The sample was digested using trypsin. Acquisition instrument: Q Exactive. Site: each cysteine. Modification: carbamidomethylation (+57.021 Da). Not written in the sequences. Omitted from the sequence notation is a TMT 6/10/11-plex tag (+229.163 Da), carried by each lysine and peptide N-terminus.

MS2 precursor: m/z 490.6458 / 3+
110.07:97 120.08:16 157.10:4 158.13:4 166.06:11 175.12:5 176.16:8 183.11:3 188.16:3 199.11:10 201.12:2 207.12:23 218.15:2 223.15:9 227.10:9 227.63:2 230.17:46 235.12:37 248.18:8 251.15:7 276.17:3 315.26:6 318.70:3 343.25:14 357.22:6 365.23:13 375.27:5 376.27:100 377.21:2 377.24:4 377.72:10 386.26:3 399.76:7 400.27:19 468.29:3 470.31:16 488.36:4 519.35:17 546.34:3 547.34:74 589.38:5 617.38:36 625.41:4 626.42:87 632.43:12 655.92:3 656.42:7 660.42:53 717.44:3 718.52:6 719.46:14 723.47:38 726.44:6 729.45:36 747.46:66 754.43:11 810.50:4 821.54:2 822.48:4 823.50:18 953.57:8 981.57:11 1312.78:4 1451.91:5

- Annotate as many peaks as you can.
  110.07 imm(H), 120.08 imm(F), 183.11 int(LS-H2O), 201.12 int(LS), 207.12 int(PH-CO), 223.15 int(HI-CO), 230.17 intact tag, 235.12 int(PH), 251.15 int(HI), 315.26 a1, 343.25 b1, 376.27 y1, 400.27 b2, 519.35 a3, 547.34 b3, 626.42 y3, 632.43 a4, 660.42 b4, 719.46 a5, 723.47 y4, 729.45 b5-H2O, 747.46 b5, 810.50 y5, 953.57 a7, 981.57 b7

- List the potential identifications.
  {"LGFLSPHIK": "99%"}

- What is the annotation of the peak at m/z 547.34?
  The peak at m/z 547.34 belongs to b3, i.e. the first 3 residues (LGF), charge 1+.